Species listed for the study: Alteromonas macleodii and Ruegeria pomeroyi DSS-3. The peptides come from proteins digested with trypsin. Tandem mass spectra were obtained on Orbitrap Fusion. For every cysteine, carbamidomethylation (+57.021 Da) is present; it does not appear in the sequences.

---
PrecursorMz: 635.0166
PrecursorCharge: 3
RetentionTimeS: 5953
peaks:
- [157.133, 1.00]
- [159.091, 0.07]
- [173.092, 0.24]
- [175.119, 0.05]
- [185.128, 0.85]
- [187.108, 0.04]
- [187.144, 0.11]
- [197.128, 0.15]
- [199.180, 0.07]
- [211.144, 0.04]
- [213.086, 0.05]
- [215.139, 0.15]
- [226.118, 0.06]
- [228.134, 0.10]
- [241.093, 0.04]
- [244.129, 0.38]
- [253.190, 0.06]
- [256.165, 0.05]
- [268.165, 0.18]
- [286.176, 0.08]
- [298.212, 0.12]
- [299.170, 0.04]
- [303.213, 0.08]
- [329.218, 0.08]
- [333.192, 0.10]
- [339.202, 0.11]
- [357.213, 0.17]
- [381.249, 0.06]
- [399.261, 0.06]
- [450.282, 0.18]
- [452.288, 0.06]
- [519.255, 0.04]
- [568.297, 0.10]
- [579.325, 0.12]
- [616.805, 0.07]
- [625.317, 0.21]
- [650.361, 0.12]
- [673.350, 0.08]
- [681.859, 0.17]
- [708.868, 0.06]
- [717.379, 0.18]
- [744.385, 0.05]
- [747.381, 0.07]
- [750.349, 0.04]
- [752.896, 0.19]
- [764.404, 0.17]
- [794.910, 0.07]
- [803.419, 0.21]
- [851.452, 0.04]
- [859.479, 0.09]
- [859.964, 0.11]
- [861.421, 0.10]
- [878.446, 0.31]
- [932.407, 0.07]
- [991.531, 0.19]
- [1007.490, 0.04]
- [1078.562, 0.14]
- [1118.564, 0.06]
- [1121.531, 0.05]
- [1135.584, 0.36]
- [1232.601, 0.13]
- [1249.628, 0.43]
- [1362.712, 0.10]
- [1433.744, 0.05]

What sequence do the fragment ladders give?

At charge 3+, a precursor m/z of 635.0166 gives a neutral mass of 1902.028 Da.

With water plus a proton (19.018) as the starting point, the y ladder from the C-terminus reads:
y2 303.213: +284.195 = a gap that may be K + R (this step gives no order)
y3 450.282: +147.069 = F
y4 579.325: +129.043 = E
y5 650.361: +71.036 = A
y6 764.404: +114.043 = N
y7 878.446: +114.042 = N
y8 991.531: +113.085 = L/I
y9 1078.562: +87.031 = S
y10 1135.584: +57.022 = G
y11 1249.628: +114.044 = N
y12 1362.712: +113.084 = L/I
y13 1433.744: +71.032 = A
MH+ exceeds the last y ion by 469.29, corresponding to a stretch that the mass alone does not identify

For the b series, read from the N-terminus and start from a proton (1.007):
b2 185.128: +184.121 = a gap that may be A + L/I (this step gives no order)
b3 298.212: +113.084 = L/I
b4 399.261: +101.049 = T

Across the two ladders, b 399.261 to the complement of y 1433.744: 71.04 = A

Together the steps give [184.121]LTAALNGSLNNAEF[284.195], with each open stretch written as its mass. Read L as L or I.

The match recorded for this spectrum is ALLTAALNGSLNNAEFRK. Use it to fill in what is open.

AL weighs 184.121, for the gap of 184.121.
RK weighs 284.196, for the gap of 284.195.
Peptide mass: 1902.032 Da (calculated).

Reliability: secure
Annotation:
a2 157.133
int(TA) 173.092
b2 185.128
int(LT-CO) 187.144
int(LT-H2O) 197.128
int(LT) 215.139
int(TAA-H2O) 226.118
int(LN) 228.134
int(TAA) 244.129
int(AAL) 256.165
int(LTA-H2O) 268.165
int(LTA) 286.176
b3 298.212
int(ALN) 299.170
y2 303.213
int(LTAA) 357.213
b4-H2O 381.249
b4 399.261
y3 450.282
b5-H2O 452.288
y10(2+) 568.297
y4 579.325
y11-NH3(2+) 616.805
y11(2+) 625.317
y5 650.361
y12-NH3(2+) 673.350
y12(2+) 681.859
y13-NH3(2+) 708.868
y13(2+) 717.379
y14-NH3(2+) 744.385
y6-NH3 747.381
y14(2+) 752.896
y6 764.404
y15-NH3(2+) 794.910
y15(2+) 803.419
y16-NH3(2+) 851.452
y16(2+) 859.964
y7-NH3 861.421
y7 878.446
y8 991.531
y9 1078.562
y10-NH3 1118.564
y10 1135.584
y11-NH3 1232.601
y11 1249.628
y12 1362.712
y13 1433.744